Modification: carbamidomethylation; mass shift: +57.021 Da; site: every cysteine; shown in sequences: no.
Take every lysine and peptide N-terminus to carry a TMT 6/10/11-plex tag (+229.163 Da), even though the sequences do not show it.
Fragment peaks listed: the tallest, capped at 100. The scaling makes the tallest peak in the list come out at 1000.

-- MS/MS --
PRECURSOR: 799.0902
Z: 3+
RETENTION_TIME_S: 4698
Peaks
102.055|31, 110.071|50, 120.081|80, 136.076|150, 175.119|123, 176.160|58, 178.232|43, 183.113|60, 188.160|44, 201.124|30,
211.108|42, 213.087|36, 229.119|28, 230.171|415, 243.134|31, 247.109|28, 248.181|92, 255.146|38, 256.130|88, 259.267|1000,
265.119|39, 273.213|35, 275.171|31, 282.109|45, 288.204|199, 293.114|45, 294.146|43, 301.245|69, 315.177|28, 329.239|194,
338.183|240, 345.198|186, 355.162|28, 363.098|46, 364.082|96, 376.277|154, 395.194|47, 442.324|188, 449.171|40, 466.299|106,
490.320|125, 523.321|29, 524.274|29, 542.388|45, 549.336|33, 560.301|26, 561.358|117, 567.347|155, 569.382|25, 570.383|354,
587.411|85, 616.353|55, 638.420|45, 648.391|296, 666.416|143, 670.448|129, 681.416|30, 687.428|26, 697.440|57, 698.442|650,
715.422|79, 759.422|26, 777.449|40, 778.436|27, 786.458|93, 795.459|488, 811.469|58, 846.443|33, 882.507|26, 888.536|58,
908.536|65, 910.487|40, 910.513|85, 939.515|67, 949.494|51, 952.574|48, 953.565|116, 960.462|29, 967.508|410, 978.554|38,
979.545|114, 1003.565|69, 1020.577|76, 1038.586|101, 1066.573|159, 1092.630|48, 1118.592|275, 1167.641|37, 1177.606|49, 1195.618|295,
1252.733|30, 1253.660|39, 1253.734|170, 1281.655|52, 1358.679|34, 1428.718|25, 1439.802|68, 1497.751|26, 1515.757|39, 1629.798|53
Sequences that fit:
* VHTVEN(+0.98)GVEYELFSANK | high
PTMs: deamidation on N6; Elemental formula: C102[13C]8H169N23[15N]2O34; Error: +0.6 ppm; Share of listed intensity explained: 41%; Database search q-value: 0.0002; Protein match: Putative teichuronic acid biosynthesis glycosyltransferase TuaH (tuaH, O32267); Location: 192-208
Assigned peaks: 102.055: Imm-E; 110.071: Imm-H; 120.081: Imm-F; 136.076: Imm-Y; 230.171: intact tag; 275.171: b(3)-H2O²⁺; 301.245: a(1); 329.239: b(1); 338.183: int HTV; 376.277: y(1); 466.299: b(2); 490.320: y(2); 549.336: b(3)-H2O; 561.358: y(3); 567.347: b(3); 638.420: a(4); 648.391: y(4); 666.416: b(4); 777.449: b(5)-H2O; 778.436: y(5)-NH3; 795.459: b(5); 908.536: y(6); 910.487: b(6); 939.515: a(7); 949.494: b(7)-H2O; 967.508: b(7); 1038.586: a(8); 1066.573: b(8); 1177.606: b(9)-H2O; 1195.618: b(9); 1358.679: b(10)

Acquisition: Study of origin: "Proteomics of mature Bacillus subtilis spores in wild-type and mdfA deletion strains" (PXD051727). The sample analysed here came from Bacillus subtilis PY79. Conditions of this sample: strain: PY79; material: mature spores; extract: high pH reversed-phase peptide fraction; fraction: 3. Digestion enzyme: trypsin. Run on Orbitrap Fusion.